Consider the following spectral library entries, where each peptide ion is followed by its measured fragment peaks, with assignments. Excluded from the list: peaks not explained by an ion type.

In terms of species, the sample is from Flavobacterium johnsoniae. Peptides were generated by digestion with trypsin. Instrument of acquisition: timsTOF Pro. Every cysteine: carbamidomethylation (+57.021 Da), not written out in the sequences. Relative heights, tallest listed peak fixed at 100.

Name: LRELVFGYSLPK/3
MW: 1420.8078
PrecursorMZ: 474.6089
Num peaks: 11
371.238 5 a3
399.238 27 b3
444.279 21 y4
484.327 24 a4
512.313 100 b4
607.350 29 y5
611.390 63 b5
664.377 62 y6
811.423 32 y7
815.486 5 b7
1047.574 8 b9-H2O
Assignment confidence: firm

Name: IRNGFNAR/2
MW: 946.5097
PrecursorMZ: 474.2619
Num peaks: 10
253.164 2 b2-NH3
417.720 2 y7^2+
564.290 1 y5
588.332 1 b5
678.330 10 y6
685.333 1 b6-NH3
702.369 3 b6
773.395 2 b7
817.407 4 y7-NH3
947.519 100 precursor
Assignment confidence: firm

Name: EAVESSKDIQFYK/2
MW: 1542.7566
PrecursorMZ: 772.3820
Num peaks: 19
429.197 2 b4
457.241 3 y3
585.306 5 y4
613.797 1 y10-H2O^2+
622.810 4 y10^2+
672.347 1 y11^2+
698.383 2 y5
813.425 2 y6
828.382 1 b8-H2O
846.386 2 b8
941.503 4 y7
959.482 1 b9
1028.542 5 y8
1087.529 2 b10
1115.578 8 y9
1216.572 1 b11-H2O
1244.618 4 y10
1414.715 2 y12
1543.764 100 precursor
Assignment confidence: firm

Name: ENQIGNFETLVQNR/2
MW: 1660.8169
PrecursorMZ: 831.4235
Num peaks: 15
244.097 17 b2
354.140 30 b3-H2O
372.153 63 b3
417.223 49 y3
485.234 54 b4
516.288 69 y4
524.249 22 b5-H2O
542.263 21 b5
629.368 22 y5
786.339 35 b7-NH3
803.372 32 b7
1006.530 45 y8
1177.601 100 y10
1290.689 30 y11
1418.729 26 y12
Assignment confidence: firm

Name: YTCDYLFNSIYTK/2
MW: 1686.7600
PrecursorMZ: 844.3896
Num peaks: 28
248.160 17 y2
262.088 7 int TC
276.066 9 int CD
377.112 19 int TCD
411.225 27 y3
439.128 25 int CDY
512.181 7 a4
540.178 46 b4
552.214 6 int CDYL
611.342 13 y5
623.322 5 y10-H2O^2+
675.244 19 a5
685.226 12 b5-H2O
703.237 19 b5
712.332 21 y11^2+
725.385 54 y6
762.847 9 y12^2+
788.333 16 a6
798.308 10 b6-H2O
816.331 9 b6
835.887 31 precursor-NH3^2+
854.436 6 y7-H2O
872.452 100 y7
985.542 71 y8
1148.609 21 y9
1263.634 28 y10
1423.654 24 y11
1687.771 53 precursor
Assignment confidence: firm